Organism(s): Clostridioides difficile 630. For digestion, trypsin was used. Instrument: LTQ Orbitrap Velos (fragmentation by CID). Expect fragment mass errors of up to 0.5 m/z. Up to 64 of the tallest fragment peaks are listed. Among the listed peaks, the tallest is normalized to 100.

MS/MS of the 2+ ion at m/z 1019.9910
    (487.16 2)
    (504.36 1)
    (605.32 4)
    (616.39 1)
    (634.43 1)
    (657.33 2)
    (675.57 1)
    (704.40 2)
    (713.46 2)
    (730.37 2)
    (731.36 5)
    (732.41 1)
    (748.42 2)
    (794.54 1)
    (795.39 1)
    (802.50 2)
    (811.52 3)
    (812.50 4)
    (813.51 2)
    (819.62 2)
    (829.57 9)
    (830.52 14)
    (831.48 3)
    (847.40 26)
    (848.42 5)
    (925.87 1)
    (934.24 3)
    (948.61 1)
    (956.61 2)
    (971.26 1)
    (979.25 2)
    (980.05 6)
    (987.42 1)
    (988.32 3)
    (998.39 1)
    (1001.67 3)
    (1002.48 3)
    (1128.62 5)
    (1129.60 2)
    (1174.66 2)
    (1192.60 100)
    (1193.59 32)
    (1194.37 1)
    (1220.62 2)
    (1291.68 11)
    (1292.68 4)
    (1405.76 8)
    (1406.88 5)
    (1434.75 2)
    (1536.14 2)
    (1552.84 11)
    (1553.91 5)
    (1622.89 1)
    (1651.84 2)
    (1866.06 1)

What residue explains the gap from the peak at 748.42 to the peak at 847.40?
The distance between the peaks is 98.98, which fits the residue mass of valine (V), 99.07.

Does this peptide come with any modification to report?
Yep: oxidation on M10.

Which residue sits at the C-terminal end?
R, arginine.

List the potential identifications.
TASQVFNVPM(ox)EDVTSELR
Conf.: confident, 99%
Lower-ranked matches: none in contention

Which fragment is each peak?
y10 at 1192.60 | y10 isotope at 1193.59 | b8 at 847.40 | b8-NH3 at 830.52 | y13 at 1552.84 | y11 at 1291.68 | b8-H2O at 829.57 | y12 at 1405.76 | b7-NH3 at 731.36 | y13 isotope at 1553.91 | b8 isotope at 848.42 | y12 isotope at 1406.88 | y11 isotope at 1292.68 | y5 at 605.32 | y16^2 at 934.24 | b8-NH3 isotope at 831.48 | b13 at 1434.75 | b7 at 748.42 | y6 at 704.40 | b11 at 1220.62 | y4 at 504.36 | b7-NH3 isotope at 732.41

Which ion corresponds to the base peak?
For m/z 1192.60, the assignment is y10: the last 10 residues (PMEDVTSELR), charge 1+.

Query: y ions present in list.
y4, y5, y6, y10, y11, y12, y13 and y16.